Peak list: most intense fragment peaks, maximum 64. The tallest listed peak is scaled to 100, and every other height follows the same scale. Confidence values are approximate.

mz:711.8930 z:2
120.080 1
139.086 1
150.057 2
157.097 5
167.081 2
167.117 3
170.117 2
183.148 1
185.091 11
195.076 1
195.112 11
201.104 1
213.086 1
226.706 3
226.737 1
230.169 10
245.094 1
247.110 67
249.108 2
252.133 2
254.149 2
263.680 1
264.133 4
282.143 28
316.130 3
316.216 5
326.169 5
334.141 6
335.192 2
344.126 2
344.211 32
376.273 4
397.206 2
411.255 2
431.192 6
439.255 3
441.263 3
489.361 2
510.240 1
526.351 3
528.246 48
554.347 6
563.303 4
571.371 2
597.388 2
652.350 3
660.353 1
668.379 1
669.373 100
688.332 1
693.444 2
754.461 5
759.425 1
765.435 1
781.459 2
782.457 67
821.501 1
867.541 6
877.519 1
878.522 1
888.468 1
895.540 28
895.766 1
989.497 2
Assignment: (+229.16)-NPLDLLPPSPM [very high]
Molecular formula: C62[13C]4H108N13[15N]O18S
Theoretical neutral mass: 1421.7791 Da
Precursor error: -5.4 ppm
Share of listed intensity explained: 89%
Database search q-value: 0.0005
Termini: one end was not made by the enzyme
Interpreted peaks:
ion	m/z
y1	150.057
int(PS-CO)	157.097
int(PS-H2O)	167.081
int(PP-CO)	167.117
int(PS)	185.091
int(PP)	195.112
intact tag	230.169
y2	247.110
int(PPS-H2O)	264.133
int(PPS)	282.143
y3-H2O	316.130
a1	316.216
int(PLD)	326.169
y3	334.141
b1	344.211
y4	431.192
int(PLDL)	439.255
b2	441.263
y5-H2O	510.240
a3	526.351
y5	528.246
b3	554.347
b4-NH3	652.350
b4	669.373
a5	754.461
b5-NH3	765.435
b5	782.457
a6	867.541
b6-NH3	878.522
b6	895.540

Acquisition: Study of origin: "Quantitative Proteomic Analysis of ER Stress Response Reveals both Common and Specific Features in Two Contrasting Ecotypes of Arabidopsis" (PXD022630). Species: Arabidopsis thaliana. The digest was prepared with trypsin. Mass spectrometer: Q Exactive. Fragmentation method: HCD.